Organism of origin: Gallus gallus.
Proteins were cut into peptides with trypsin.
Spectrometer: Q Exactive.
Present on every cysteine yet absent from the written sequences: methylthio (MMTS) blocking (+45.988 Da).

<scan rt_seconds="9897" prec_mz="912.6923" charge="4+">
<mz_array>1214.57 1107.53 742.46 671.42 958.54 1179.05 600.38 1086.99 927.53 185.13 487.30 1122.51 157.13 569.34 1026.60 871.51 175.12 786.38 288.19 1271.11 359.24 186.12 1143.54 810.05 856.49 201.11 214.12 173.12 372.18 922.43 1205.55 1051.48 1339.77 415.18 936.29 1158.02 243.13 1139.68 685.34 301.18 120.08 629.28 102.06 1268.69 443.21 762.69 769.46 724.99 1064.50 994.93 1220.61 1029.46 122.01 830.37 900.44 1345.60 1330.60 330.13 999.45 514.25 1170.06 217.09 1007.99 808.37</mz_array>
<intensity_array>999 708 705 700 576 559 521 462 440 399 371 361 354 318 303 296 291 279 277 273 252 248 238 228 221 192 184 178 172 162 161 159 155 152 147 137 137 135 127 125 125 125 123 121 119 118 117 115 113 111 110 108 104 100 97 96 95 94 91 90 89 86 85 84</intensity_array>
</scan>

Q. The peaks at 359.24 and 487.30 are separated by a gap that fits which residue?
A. They sit 128.06 apart, and that matches glutamine (Q) (residue mass 128.06).

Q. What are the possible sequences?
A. LADDVDLEQVGNETHGHVGADLAALCSEAALQAIR
ID confidence: high

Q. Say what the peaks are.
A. 102.06: imm. E | 157.13: a2 | 175.12: y1 | 185.13: b2 | 330.13: int(DDV) | 359.24: y3 | 415.18: b4 | 443.21: int(DVDL) | 487.30: y4 | 514.25: b5 | 600.38: y5 | 629.28: b6 | 671.42: y6 | 724.99: b21^3+ | 742.46: y7 | 762.69: b22^3+ | 786.38: b23^3+ | 810.05: b24^3+ | 871.51: y8 | 958.54: y9 | 999.45: b9 | 1086.99: b21^2+ | 1107.53: y10 | 1143.54: b22^2+ | 1170.06: b23-H2O^2+ | 1179.05: b23^2+ | 1205.55: b24-H2O^2+ | 1214.57: b24^2+ | 1220.61: y11 | 1271.11: b25^2+ | 1345.60: b26^2+
Likely also present: LEEIAELVASSLPSPLR/2 at m/z 912.51, with 243.13: b2 | 372.18: b3 | 569.34: y5 | 685.34: b6 | 769.46: y7 | 856.49: y8 | 927.53: y9 | 1026.60: y10 | 1139.68: y11